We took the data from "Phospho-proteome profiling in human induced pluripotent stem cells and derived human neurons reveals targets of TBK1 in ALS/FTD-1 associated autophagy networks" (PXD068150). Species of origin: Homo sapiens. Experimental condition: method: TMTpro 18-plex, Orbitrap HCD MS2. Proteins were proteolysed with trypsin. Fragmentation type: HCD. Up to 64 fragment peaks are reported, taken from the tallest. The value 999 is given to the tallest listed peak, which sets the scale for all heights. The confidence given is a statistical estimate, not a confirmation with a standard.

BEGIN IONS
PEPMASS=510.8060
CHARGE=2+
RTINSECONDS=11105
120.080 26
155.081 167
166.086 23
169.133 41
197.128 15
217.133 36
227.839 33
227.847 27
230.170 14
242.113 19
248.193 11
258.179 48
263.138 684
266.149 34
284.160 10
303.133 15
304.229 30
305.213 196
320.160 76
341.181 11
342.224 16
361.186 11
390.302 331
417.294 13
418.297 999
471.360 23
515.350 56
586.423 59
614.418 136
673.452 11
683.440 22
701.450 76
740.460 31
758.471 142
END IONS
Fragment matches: y1 (166.086), y2 (263.138), y3 (320.160), b1 (418.297), b2 (515.350), b3 (614.418), b4 (701.450), b5 (758.471), b4-H2O (683.440), b5-H2O (740.460), a1 (390.302), a3 (586.423), a4 (673.452), internal GP (155.081), internal PV-CO (169.133), internal PV (197.128), internal SGP (242.113), internal PVS-H2O (266.149), internal PVS (284.160), internal PVSG (341.181), immonium F (120.080), cleaved tag (305.213)
Candidates, best first:
1. (tmtpro)-IPVSGPF: confident
Molecular formula: C43[13C]7H78N8[15N]2O12; Calculated monoisotopic mass: 1019.5976 Da; Precursor mass error: -0.2 ppm; Bond coverage: 6 of 6; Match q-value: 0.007; From protein: Insulin-like growth factor 2 mRNA-binding protein 3 (IGF2BP3, O00425); Precursor neutral mass: 1019.597 Da; Order not shown by the fragments: none